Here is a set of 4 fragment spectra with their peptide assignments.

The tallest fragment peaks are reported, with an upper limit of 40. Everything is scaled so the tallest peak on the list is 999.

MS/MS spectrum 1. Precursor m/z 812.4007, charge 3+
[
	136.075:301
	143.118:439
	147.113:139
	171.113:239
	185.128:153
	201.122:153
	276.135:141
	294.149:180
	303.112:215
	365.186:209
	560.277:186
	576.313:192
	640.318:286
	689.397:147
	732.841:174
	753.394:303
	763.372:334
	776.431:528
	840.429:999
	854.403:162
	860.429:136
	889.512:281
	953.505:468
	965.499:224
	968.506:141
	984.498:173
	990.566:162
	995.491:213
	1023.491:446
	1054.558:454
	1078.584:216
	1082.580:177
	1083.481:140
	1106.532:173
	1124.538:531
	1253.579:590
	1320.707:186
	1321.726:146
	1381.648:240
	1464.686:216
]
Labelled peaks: 147.113 -> y1 +K | 294.149 -> y2 +M(+15.99) | 365.186 -> y3 +A | 640.318 -> y5 +FQ | 753.394 -> y6 +L | 840.429 -> y7 +S | 953.505 -> y8 +I | 1054.558 -> y9 +T | 171.113 -> b2 +AV | 763.372 -> b7 | 860.429 -> b8 +P | 1023.491 -> b9 +Y | 1124.538 -> b10 +T | 1253.579 -> b11 +E | 1381.648 -> b12 +Q | 576.313 -> y5-64 | 689.397 -> y6-64 | 776.431 -> y7-64 | 889.512 -> y8-64 | 990.566 -> y9-64 | 1106.532 -> b10-18 | 1464.686 -> b13-18 | 732.841 -> b13-18^2+ | 143.118 -> a2 | 995.491 -> a9 | 201.122 -> int VT | 276.135 -> int FQ | 136.075 -> immonium Y
Plausible peptides:
  AVTGYRDPYTEQTISLFQAM(+15.99)K, firm, 99%
Taxon: Homo sapiens | Residues the ladder does not order: A1-V2, T3-D7, F17-Q18

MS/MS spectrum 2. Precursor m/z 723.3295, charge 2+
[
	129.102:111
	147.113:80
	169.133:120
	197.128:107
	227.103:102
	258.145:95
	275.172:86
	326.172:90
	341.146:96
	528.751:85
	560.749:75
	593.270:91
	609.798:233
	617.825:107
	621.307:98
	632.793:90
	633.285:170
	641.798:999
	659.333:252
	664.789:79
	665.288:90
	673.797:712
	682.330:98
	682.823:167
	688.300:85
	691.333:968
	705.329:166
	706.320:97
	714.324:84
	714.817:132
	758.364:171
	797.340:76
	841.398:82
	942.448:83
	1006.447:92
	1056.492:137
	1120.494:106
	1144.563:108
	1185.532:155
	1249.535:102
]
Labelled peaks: 147.113 -> y1 +K | 275.172 -> y2 +Q | 621.307 -> y5 +AM(+15.99)Q | 758.364 -> y6 +H | 1006.447 -> y8 +TM(+15.99) | 1120.494 -> y9 +N | 560.749 -> y9^2+ | 1249.535 -> y10 +E | 673.797 -> y11^2+ +P | 197.128 -> b2 +VP | 326.172 -> b3 +E | 688.300 -> b6 +NTM(+15.99) | 129.102 -> y1-18 | 258.145 -> y2-17 | 841.398 -> y7-64 | 942.448 -> y8-64 | 1056.492 -> y9-64 | 528.751 -> y9-64^2+ | 1185.532 -> y10-64 | 641.798 -> y11-64^2+ | 664.789 -> y11-18^2+ | 665.288 -> y11-17^2+ | 169.133 -> a2 | 691.333 -> precursor-64^2+ | 714.324 -> precursor-18^2+ | 714.817 -> precursor-17^2+ | 341.146 -> int PEN
Plausible peptides:
  VPENTM(+15.99)HAM(+15.99)QQK, firm, 99%
Taxon: Homo sapiens | Residues the ladder does not order: T5-M6, A8-Q10

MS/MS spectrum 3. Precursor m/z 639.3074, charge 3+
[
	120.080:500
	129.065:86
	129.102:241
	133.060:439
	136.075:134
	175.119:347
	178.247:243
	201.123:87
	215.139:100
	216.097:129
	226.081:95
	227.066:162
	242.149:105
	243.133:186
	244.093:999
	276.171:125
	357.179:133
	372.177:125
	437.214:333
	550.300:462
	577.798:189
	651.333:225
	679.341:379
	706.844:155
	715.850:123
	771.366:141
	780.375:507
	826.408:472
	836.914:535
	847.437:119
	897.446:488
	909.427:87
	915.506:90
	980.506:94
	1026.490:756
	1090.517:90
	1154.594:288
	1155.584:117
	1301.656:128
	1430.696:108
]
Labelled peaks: 175.119 -> y1 +R | 437.214 -> y3 +FD | 550.300 -> y4 +L | 679.341 -> y5 +E | 826.408 -> y6 +F | 897.446 -> y7 +A | 1026.490 -> y8 +E | 1154.594 -> y9 +K | 577.798 -> y9^2+ | 1301.656 -> y10 +F | 651.333 -> y10^2+ | 1430.696 -> y11 +E | 715.850 -> y11^2+ | 780.375 -> y12^2+ +E | 836.914 -> y13^2+ +L | 244.093 -> b2 +DQ | 357.179 -> b3 +L | 1090.517 -> b9 | 706.844 -> y11-18^2+ | 771.366 -> y12-18^2+ | 226.081 -> b2-18 | 227.066 -> b2-17 | 216.097 -> a2 | 215.139 -> int LE-28 | 242.149 -> int QL | 243.133 -> int LE | 276.171 -> int FK | 372.177 -> int LEE | 120.080 -> immonium F
Plausible peptides:
  DQLEEFKEAFELFDR, firm, 99%
Taxon: Homo sapiens | Residues the ladder does not order: D1-Q2, F13-D14

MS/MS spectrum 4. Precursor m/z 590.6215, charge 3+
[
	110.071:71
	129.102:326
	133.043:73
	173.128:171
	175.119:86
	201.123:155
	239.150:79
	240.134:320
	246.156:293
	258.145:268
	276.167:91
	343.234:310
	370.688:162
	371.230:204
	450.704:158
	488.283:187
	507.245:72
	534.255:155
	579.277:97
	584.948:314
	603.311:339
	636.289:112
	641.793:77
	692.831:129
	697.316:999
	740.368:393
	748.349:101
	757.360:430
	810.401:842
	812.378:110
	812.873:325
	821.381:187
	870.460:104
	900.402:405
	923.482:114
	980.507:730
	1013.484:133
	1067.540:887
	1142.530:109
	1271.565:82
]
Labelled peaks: 175.119 -> y1 +R | 246.156 -> y2 +A | 488.283 -> y4 +LE | 603.311 -> y5 +D | 740.368 -> y6 +H | 370.688 -> y6^2+ | 900.402 -> y7 +C(+57.02) | 450.704 -> y7^2+ | 1013.484 -> y8 +I | 507.245 -> y8^2+ | 1142.530 -> y9 +E | 1271.565 -> y10 +E | 636.289 -> y10^2+ | 692.831 -> y11^2+ +L | 821.381 -> y13^2+ +QE | 870.460 -> b7 | 641.793 -> b10^2+ +C(+57.02)HD | 748.349 -> y12-18^2+ | 812.378 -> y13-18^2+ | 812.873 -> y13-17^2+ | 239.150 -> b2-18 | 240.134 -> b2-17 | 584.948 -> precursor-17^3+ | 110.071 -> immonium H | 133.043 -> immonium C(cam)
Plausible peptides:
  KQELEEIC(+57.02)HDLEAR, firm, 99%
Taxon: Homo sapiens | Residues the ladder does not order: Q2-E3, L11-E12

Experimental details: The specimen is from Homo sapiens. The study asks how the stress granule nucleator G3BP1 partitions mRNAs and proteins under arsenite-induced oxidative stress in prostate cancer PC-3 cells. For proteomics, APEX proximity labelling compared heavy SILAC cells expressing APEX-G3BP1 with light SILAC cells expressing empty APEX vector, with or without arsenite. Biotinylated proteins were pulled down with streptavidin and the light and heavy samples were mixed per run. The sample: strain: PC-3; material: cells; extract: streptavidin pull-down of APEX-biotinylated proteins; silac mix: light empty-vector APEX control and heavy APEX-G3BP1. The digest was prepared with trypsin. Instrument: Orbitrap Fusion Lumos, HCD.